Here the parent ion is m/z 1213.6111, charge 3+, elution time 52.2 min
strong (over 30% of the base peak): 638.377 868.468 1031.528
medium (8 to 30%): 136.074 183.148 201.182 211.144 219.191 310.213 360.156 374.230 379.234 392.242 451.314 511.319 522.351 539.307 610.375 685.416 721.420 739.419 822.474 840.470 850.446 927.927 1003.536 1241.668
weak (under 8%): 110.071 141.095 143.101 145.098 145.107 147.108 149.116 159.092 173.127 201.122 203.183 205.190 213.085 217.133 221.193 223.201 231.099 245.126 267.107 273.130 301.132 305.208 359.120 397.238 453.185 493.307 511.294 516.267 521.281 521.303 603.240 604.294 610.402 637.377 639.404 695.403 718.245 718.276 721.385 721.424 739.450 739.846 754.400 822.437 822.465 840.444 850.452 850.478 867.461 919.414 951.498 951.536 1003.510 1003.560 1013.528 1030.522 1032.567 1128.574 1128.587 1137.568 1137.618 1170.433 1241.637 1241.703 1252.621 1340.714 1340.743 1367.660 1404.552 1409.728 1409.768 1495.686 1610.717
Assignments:
immonium H	110.071
immonium Y	136.074
immonium W	159.092
internal VT-28	173.127
internal PI-28	183.148
internal VT	201.122
internal PI	211.144
internal DP	213.085
internal PF-28	217.133
internal PF	245.126
internal EH	267.107
tag ion	305.208
internal PIV	310.213
internal DQD	359.120
internal DPF	360.156
b1	392.242
y1	451.314
internal WEH	453.185
a2	511.319
b2-18	521.303
y2	522.351
b2	539.307
internal PFDQD	603.240
a3	610.375
b3	638.377
y3	685.416
b4-18	721.420
b4	739.419
y9-17(2+)	739.846
y4	822.474
a5	840.470
b5-18	850.452
b5	868.468
y12-17(2+)	919.414
y12(2+)	927.927
y5	951.498
a6	1003.536
b6-18	1013.528
b6	1031.528
b7	1128.587
b8	1241.668
y7	1252.621
b9	1340.743
y8	1367.660
b10-18	1409.768
y9	1495.686
y10	1610.717
ID: [+304.2054]-SFVTEYPIVSIEDPFDQDDWEHYAK[+304.2054]
Reliability: high, 99%
Formula: C154[13C]14H240N36[15N]2O52
Error: +11.0 ppm
Explained intensity: 70%
Bonds covered: 19 of 24
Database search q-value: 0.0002
Observed mass: 3637.811 Da
Residues the ladder does not order: S10-D13, P14-F15, D19-W20

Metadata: The sample analysed here came from Arachis hypogaea. Sample conditions: run type: fraction series; material: shell; extract: high-pH reversed-phase peptide fraction; itraq channels: mixed treatment conditions. The proteins had been digested by trypsin. The mass spectrometer was TripleTOF 5600.